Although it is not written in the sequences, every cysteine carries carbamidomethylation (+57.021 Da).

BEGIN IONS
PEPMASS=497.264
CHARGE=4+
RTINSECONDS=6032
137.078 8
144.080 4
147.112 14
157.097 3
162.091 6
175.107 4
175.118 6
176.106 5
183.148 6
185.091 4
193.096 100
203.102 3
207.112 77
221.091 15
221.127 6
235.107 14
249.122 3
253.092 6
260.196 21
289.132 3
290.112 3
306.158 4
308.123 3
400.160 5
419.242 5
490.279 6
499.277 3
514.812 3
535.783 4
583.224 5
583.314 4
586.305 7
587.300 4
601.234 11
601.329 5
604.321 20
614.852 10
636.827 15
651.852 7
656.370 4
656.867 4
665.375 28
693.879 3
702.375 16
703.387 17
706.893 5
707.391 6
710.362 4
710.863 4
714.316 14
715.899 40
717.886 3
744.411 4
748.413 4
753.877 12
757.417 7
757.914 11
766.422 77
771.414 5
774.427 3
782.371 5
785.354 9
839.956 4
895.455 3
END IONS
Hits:
  GYSFTTTAEREIVRDIK (confidence 99%)
Molecular formula: C87H140N24O29
Calculated mass: 1985.0218 Da
Matched intensity: 64%
Fragment matches: 193.096 is a2 | 766.422 is y13++ | 207.112 is internal SF-CO | 715.899 is y12++ | 665.375 is y11++ | 260.196 is y2 | 221.091 is b2 | 147.112 is y1 | 235.107 is internal SF | 757.914 is y13-NH3++ | 614.852 is y10++ | 757.417 is y13-H2O++ | 221.127 is internal FT-CO | 707.391 is y12-NH3++ | 706.893 is y12-H2O++ | 175.107 is internal TT-CO | 656.867 is y11-NH3++ | 656.370 is y11-H2O++ | 185.091 is internal TT-H2O | 839.956 is y14++ | 514.812 is y8++ | 308.123 is b3 | 290.112 is b3-H2O | 203.102 is internal TT | 249.122 is internal FT

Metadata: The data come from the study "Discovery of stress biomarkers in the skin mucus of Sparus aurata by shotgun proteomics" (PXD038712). Sample organism: Sparus aurata. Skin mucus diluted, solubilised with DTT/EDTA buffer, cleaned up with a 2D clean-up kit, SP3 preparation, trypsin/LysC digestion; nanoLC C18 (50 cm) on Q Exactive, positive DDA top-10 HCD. Experimental condition: material: skin mucus; treatment: hypoxia. Proteins were cut into peptides with trypsin. The mass spectrometer was Q Exactive.